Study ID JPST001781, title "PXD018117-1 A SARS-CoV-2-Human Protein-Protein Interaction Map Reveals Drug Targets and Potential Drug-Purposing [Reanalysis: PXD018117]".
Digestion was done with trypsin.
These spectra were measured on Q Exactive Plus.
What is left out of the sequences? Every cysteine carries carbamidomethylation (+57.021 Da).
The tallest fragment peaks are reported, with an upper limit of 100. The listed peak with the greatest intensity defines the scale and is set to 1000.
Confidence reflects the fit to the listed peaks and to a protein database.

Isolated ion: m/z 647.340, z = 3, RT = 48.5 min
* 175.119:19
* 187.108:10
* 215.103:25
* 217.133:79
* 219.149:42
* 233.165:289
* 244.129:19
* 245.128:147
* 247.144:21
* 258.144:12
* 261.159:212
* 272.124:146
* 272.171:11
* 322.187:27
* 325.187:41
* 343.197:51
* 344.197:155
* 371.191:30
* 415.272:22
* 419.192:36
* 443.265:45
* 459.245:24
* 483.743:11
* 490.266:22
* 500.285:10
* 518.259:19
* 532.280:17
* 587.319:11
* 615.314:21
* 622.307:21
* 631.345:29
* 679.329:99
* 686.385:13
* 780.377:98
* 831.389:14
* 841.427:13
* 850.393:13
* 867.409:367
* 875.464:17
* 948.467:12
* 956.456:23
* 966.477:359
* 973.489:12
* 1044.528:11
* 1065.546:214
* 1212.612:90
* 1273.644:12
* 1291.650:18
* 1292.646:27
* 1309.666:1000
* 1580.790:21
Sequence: IFVDGVPFVVSTGYHFR [99%]
Modified residues: none
Monoisotopic mass: 1938.9992 Da
Share of listed intensity explained: 91%
Cleavages seen: 14 of 16
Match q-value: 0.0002
Precursor neutral mass: 1938.998 Da
Order taken from the database: I1-F2, D4-G5
Annotated peaks: y1 175.119; y2 322.187; y3 459.245; y4 622.307; y5 679.329; y6 780.377; y7 867.409; y8 966.477; y8^2 483.743; y9 1065.546; y10 1212.612; y11 1309.666; y14 1580.790; b2 261.159; b5 532.280; b6 631.345; b8 875.464; y8-H2O 948.467; y11-H2O 1291.650; y11-NH3 1292.646; a2 233.165; internal-VS 187.108; internal-VD 215.103; internal-PF-CO 217.133; internal-FV-CO 219.149; internal-PF 245.128; internal-FV 247.144; internal-VDG 272.124; internal-VPF 344.197; internal-VDGV 371.191; internal-FVDG 419.192; internal-VPFV 443.265